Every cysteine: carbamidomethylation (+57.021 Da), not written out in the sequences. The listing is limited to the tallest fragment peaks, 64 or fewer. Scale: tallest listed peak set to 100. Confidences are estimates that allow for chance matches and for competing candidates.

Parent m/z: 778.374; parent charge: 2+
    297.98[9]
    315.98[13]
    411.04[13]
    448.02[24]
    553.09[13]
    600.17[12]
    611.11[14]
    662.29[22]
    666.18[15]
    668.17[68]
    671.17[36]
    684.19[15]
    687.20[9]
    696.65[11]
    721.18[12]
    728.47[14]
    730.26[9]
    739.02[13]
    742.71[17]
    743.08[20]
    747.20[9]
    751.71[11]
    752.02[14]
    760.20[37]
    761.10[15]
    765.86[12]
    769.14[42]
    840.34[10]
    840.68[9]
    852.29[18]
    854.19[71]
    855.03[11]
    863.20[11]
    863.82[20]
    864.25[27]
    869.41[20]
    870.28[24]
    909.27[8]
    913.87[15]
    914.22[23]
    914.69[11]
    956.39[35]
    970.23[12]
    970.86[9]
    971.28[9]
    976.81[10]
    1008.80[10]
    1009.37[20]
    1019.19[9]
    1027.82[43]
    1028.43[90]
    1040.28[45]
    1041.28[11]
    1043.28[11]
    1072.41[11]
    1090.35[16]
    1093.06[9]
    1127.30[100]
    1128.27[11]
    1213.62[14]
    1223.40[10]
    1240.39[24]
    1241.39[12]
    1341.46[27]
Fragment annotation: 297.98 -> b3-18; 315.98 -> b3 or y3-17; 411.04 -> b4-18; 448.02 -> y4; 611.11 -> y5; 668.17 -> y6; 671.17 -> y11^2; 684.19 -> b6-18; 769.14 -> precursor-18^2; 854.19 -> y7; 855.03 -> y7 iso1; 870.28 -> b7-18; 1040.28 -> y8; 1041.28 -> y8 iso1; 1090.35 -> b9-18; 1127.30 -> y9; 1128.27 -> y9 iso1; 1223.40 -> b10; 1240.39 -> y10; 1241.39 -> y10 iso1; 1341.46 -> y11
Interpretation: TLTISWWGYN(+0.98)GEK
Probability: 98%
Calculated mass: 1554.7355 Da | Intensity explained: 45% | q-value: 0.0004

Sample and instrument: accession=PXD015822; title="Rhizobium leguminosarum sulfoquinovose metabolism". Sample source (organism): Rhizobium cf. leguminosarum. Experimental condition: material: whole cell lysate; treatment: sulfoquinovose. Proteins were proteolysed with trypsin. Spectra were recorded on LTQ Orbitrap Elite using CID fragmentation. Fragment tolerance: 0.5 m/z.